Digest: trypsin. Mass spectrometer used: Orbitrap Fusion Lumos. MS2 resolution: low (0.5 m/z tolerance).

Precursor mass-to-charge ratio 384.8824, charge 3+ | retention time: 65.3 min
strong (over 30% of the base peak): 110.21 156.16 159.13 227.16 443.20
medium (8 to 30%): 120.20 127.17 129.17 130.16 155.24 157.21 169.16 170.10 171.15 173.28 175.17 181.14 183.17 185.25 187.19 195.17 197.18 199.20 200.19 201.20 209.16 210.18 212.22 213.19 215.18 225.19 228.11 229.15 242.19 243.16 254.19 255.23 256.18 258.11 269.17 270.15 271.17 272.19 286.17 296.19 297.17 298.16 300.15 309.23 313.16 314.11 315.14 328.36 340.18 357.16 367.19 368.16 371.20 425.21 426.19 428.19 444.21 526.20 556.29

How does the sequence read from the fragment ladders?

Given a precursor m/z of 384.8824 and a charge of 3+, the neutral mass equals 1151.625 Da.

The y ions, taken from the C-terminus, build up from water plus a proton (19.018):
y1 156.16: +137.14 = H
y2 227.16: +71.00 = A
y3 340.18: +113.02 = L/I
y4 526.20: +186.02 = W
Remainder from the last y ion to MH+: 626.43 = an unread stretch

b ions, from the N-terminus, starting at a proton (1.007):
b2 315.14: +314.13 = a gap, perhaps K/Q + W
b3 443.20: +128.06 = K/Q
b4 556.29: +113.09 = L/I

From b 556.29, y 526.20 and the neutral mass: 71.15 = A

That gives {314.13}(K/Q)LAWLAH; these steps do not settle the rest. Leu and Ile weigh the same, so both are written L.

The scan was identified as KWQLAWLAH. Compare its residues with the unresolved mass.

KW accounts for the 314.13 gap (calc. 314.174).
The whole peptide comes to 1151.624 Da, against 1151.625 measured.

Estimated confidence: firm, 99%
What each peak is:
ion	m/z
immonium H	110.21
y1+	156.16
immonium W	159.13
y2+	227.16
b5++	314.11
b2+	315.14
y3+	340.18
b3-H2O+	425.21
b3-NH3+	426.19
b3+	443.20
b3+ 13C	444.21
y4+	526.20
b4+	556.29